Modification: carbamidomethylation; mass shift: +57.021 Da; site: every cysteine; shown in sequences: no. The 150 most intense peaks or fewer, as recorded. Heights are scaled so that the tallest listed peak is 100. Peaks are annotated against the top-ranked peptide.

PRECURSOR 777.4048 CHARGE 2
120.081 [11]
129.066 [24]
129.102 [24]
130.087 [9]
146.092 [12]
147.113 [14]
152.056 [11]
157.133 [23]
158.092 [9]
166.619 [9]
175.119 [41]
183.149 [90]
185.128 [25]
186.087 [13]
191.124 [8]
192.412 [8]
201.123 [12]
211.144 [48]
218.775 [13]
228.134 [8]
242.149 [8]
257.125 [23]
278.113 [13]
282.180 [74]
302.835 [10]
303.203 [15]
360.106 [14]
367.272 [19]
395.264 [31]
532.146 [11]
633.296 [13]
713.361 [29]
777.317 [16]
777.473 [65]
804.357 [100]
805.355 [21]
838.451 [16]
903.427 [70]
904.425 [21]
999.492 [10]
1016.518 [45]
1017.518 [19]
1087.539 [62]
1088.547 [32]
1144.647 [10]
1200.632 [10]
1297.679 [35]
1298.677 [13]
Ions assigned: 175.119 (y1), 633.296 (y6), 804.357 (y8), 903.427 (y9), 1016.518 (y10), 1087.539 (y11), 1200.632 (y12), 1297.679 (y13), 129.066 (b2), 257.125 (b3), 158.092 (y1-NH3), 999.492 (y10-NH3), 157.133 (int. IA-CO), 183.149 (int. PI-CO), 185.128 (int. IA), 186.087 (int. GQ), 211.144 (int. PI), 282.180 (int. PIA), 395.264 (int. PIAL), 805.355 (y8 M+1), 904.425 (y9 M+1), 1017.518 (y10 M+1), 1088.547 (y11 M+1), 1298.677 (y13 M+1)
Best candidate: AGQPIALVGNSGGQER
Estimated confidence: very high, 99%
Other candidates: none
Modified residues: none | Chemical formula: C64H108N22O23 | Calculated mass: 1552.7958 Da | Error: -0.5 ppm | Matched intensity: 70% | Bonds covered: 9 of 15 | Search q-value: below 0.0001 | From protein: Exported peptidase (PMI3180, B4F136) | Protein's organism: Proteus mirabilis

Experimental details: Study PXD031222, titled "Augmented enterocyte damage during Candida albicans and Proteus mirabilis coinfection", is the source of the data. The study's record names Candida albicans and Proteus mirabilis HI4320. The sample: strain: HI4320; medium: KBM cell culture medium; treatment: none (unconditioned medium); time: 5 h. The digesting enzyme was trypsin. Note that the instrument was Q Exactive HF.